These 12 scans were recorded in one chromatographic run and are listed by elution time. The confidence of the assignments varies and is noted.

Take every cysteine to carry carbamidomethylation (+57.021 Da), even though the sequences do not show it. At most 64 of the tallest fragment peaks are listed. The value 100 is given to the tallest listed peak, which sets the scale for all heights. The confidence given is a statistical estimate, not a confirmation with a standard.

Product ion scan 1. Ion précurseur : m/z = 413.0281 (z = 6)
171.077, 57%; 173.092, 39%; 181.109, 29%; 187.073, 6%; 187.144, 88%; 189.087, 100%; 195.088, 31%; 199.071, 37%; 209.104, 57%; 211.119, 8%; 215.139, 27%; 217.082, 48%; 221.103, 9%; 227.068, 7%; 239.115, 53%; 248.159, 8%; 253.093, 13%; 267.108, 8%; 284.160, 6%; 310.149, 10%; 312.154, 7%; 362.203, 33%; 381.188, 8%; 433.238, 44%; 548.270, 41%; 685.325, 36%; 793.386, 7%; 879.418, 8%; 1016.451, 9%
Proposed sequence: ATDTLTHATAHAHEHGHHDAGGTK
Assignment confidence: probable, 90%
Mods: none
Chemical formula: C102H153N37O36
Mass error: -1.2 ppm
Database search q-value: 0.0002
Taxon: Escherichia coli
Peak labels:
173.092  b2
248.159  y2
310.149  internal THA
362.203  y4
381.188  internal HATA
433.238  y5
548.270  y6
685.325  y7
793.386  b8-H2O
879.418  y9
1016.451  y10

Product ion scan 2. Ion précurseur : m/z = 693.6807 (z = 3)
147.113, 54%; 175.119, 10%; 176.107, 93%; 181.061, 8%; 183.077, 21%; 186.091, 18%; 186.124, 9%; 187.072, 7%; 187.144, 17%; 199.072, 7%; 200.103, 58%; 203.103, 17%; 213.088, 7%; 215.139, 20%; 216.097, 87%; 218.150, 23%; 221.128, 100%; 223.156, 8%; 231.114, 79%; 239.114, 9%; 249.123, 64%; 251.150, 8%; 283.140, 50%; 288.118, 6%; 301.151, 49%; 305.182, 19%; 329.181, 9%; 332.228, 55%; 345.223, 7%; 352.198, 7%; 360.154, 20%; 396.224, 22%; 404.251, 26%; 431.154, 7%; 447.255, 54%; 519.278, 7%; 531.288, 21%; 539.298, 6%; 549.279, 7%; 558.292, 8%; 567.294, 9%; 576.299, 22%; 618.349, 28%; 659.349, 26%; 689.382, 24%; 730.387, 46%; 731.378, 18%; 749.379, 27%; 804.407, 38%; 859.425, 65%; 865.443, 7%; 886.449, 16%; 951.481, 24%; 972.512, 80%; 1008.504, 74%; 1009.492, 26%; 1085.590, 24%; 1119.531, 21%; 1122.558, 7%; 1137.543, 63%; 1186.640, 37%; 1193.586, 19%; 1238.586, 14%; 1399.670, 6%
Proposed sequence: SQLTHINAAGEAHMVDVSAK
Assignment confidence: secure, 99%
Mods: none
Chemical formula: C87H143N27O30S
Mass error: -0.6 ppm
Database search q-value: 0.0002
Taxon: Escherichia coli
Peak labels:
147.113  y1
199.072  b2-NH3
216.097  b2
218.150  y2
305.182  y3
329.181  b3
352.198  internal LTH
404.251  y4
519.278  y5
539.298  a5
549.279  b5-H2O
567.294  b5
618.349  y6
731.378  y7-H2O
749.379  y7
865.443  b8
886.449  y8
1122.558  b11
1193.586  b12
1399.670  y14
Probably mixed in: AQTILEAQGEVAR, charge 2, m/z 693.37; its peaks: y1 175.119, b2 200.103, b3 301.151, y3 345.223, y5 531.288, y6 659.349, y7 730.387, y8 859.425, y9 972.512, y10 1085.590, y11 1186.640

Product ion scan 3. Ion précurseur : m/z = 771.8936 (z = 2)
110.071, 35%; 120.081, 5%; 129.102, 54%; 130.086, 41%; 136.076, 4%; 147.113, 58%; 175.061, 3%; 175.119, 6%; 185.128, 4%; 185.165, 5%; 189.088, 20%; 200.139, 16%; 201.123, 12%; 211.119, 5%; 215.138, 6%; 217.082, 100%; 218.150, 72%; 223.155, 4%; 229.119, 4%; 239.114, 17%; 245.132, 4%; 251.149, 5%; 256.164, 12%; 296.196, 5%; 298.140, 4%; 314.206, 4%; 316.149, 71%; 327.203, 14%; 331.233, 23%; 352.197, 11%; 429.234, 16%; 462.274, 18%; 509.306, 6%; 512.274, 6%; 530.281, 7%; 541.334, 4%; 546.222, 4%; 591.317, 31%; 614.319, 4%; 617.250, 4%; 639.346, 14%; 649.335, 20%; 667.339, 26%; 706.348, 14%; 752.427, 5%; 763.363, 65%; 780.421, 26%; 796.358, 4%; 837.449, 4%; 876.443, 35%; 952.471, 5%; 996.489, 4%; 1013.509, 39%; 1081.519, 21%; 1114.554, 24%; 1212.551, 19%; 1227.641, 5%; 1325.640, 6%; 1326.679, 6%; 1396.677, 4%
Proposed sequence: no reliable match

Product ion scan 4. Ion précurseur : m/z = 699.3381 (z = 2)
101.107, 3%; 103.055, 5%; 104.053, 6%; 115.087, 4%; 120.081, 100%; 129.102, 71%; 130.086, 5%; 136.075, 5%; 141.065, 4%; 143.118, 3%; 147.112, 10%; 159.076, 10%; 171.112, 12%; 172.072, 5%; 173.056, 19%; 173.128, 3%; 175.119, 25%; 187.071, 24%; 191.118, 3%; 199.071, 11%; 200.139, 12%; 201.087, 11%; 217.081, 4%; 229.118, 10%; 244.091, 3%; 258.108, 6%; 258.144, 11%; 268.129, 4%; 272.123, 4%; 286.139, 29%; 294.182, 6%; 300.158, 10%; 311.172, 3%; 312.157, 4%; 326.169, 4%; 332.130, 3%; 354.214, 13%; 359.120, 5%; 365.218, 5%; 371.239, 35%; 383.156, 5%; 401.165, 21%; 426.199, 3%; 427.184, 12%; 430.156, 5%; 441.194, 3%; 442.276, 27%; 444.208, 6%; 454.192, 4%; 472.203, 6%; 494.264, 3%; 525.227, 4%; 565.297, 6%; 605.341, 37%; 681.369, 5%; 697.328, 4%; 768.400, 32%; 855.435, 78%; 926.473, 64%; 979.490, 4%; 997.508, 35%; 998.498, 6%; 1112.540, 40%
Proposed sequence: not identified

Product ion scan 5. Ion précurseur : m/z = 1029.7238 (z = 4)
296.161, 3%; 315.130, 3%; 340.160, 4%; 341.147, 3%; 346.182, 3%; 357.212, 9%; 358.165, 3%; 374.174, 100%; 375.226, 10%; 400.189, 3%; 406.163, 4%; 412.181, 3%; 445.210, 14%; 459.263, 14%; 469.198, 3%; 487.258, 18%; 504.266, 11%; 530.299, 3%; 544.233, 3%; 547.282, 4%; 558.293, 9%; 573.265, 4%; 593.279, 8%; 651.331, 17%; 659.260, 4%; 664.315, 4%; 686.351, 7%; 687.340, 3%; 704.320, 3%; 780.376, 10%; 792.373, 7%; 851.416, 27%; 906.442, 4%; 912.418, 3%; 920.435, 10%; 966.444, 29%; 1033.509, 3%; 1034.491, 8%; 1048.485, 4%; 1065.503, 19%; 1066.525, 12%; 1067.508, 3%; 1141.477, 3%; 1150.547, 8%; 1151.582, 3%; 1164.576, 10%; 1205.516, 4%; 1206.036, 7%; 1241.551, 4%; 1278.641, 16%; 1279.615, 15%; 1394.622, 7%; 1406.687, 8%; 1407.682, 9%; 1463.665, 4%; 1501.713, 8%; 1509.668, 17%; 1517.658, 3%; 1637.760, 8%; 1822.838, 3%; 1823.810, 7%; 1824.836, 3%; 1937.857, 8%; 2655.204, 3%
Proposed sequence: unknown

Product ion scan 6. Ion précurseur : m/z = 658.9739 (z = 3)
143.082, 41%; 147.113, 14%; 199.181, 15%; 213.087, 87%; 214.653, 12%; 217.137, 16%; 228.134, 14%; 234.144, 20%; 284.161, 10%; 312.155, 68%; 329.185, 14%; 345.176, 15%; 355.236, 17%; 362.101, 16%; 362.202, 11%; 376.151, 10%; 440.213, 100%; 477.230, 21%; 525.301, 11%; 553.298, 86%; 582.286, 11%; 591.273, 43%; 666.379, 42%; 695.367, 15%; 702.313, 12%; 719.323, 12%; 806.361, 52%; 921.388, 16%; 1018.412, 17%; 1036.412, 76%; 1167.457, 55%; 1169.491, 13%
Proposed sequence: unidentified
Seems to contain ions of: AAPDVQLLMNDSQNDQSK, charge 3, m/z 658.65; its peaks: b2 143.082, y1 147.113, y2 234.144, y3 362.202, y4 477.230, b6 582.286, y5 591.273, y7 806.361, y8 921.388

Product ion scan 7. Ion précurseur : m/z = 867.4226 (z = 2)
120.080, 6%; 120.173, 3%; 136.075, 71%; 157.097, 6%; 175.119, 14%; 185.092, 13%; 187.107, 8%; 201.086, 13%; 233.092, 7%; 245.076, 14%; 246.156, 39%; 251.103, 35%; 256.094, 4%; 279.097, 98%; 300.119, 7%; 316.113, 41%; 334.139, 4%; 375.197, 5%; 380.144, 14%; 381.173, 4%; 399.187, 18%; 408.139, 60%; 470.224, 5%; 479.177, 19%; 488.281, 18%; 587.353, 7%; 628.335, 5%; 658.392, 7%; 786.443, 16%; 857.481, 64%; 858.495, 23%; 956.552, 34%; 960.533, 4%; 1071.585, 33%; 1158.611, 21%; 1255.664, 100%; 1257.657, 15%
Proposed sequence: no peptide assigned
Seems to contain ions of: YDEAPSNVAQAVIEAR, charge 2, m/z 866.92; its peaks: y1 175.119, y2 246.156, b2 279.097, y3 375.197, b3 408.139, b4 479.177, y4 488.281, y5 587.353, y6 658.392, y7 786.443, y8 857.481, y9 956.552

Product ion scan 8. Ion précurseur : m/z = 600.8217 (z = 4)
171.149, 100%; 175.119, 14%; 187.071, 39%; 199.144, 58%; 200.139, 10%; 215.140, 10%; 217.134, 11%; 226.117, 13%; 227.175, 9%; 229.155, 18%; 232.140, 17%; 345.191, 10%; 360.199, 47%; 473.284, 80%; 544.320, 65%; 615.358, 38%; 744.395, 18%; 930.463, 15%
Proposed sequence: unassigned

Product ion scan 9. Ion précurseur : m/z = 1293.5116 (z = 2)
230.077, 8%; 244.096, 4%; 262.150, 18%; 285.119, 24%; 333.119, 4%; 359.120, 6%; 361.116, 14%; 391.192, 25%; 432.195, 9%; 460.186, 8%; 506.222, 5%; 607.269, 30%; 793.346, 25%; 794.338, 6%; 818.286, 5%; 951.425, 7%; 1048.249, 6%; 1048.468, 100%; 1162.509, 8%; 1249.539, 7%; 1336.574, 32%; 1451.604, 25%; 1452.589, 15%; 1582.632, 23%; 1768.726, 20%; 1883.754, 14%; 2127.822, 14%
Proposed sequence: none found
Seems to contain ions of: GGNMVDQDWMDSSNPGTWTDESR, charge 2, m/z 1293.02; its peaks: y2 262.150, y3 391.192, y4 506.222, y5 607.269, y6 793.346, y9 1048.468, y10 1162.509, y11 1249.539, y12 1336.574, y13 1451.604, y15 1768.726, y16 1883.754

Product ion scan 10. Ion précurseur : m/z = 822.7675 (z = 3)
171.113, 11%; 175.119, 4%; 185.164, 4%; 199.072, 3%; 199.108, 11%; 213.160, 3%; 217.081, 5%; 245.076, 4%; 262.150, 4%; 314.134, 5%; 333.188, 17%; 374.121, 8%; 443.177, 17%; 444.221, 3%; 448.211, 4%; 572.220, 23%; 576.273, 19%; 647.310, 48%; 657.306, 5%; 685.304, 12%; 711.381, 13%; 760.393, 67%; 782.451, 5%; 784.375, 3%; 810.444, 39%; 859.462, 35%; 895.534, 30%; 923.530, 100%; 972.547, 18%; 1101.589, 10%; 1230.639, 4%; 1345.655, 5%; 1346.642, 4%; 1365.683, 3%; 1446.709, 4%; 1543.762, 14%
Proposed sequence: unassigned

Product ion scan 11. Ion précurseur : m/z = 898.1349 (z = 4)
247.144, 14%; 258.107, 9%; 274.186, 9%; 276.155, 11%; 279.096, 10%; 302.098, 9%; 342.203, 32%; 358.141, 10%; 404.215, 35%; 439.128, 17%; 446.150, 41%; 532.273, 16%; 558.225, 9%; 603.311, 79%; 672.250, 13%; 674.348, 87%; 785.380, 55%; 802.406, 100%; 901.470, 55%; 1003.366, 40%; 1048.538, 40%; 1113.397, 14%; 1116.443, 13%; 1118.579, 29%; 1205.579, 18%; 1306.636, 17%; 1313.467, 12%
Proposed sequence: SGADDPEMAEIAEECKQECYDLFVQAAQQEK
Assignment confidence: probable, 90%
Mods: only the fixed ones
Chemical formula: C149H229N39O58S3
Mass error: -6.3 ppm
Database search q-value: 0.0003
Taxon: Escherichia coli
Peak labels:
247.144  internal FV
258.107  internal QE
276.155  y2
279.096  internal YD
302.098  internal ADD
358.141  internal PEM
404.215  y3
439.128  internal CYD
446.150  b5
532.273  y4
558.225  internal PEMAE
603.311  y5
672.250  b7
674.348  y6
785.380  y7-NH3
802.406  y7
901.470  y8
1003.366  b10
1048.538  y9
1116.443  b11

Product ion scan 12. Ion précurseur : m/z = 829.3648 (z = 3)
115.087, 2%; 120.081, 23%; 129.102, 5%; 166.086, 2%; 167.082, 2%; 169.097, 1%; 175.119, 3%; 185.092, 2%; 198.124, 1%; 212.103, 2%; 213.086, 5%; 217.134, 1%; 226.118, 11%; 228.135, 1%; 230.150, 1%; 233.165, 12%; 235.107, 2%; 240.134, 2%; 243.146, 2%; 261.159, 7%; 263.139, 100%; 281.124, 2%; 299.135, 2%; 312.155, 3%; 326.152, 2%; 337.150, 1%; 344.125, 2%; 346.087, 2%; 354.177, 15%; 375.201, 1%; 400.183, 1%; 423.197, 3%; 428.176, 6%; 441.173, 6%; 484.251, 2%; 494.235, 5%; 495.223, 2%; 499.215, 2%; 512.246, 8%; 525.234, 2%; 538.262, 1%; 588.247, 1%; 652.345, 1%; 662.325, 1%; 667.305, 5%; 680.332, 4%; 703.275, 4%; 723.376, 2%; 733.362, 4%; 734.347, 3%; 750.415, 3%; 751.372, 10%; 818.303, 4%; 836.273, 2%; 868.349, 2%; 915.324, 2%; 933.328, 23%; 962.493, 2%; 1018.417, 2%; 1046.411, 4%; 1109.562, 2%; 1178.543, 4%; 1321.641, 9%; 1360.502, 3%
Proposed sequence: none found

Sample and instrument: The origin of the sample is Escherichia coli. Recorded for this sample: run type: fraction series; material: cells; pool: peptides of all growth temperatures (37°C and 42°C); extract: high pH reversed-phase peptide fraction. Peptides were generated by digestion with trypsin. Instrument for these spectra: Q Exactive.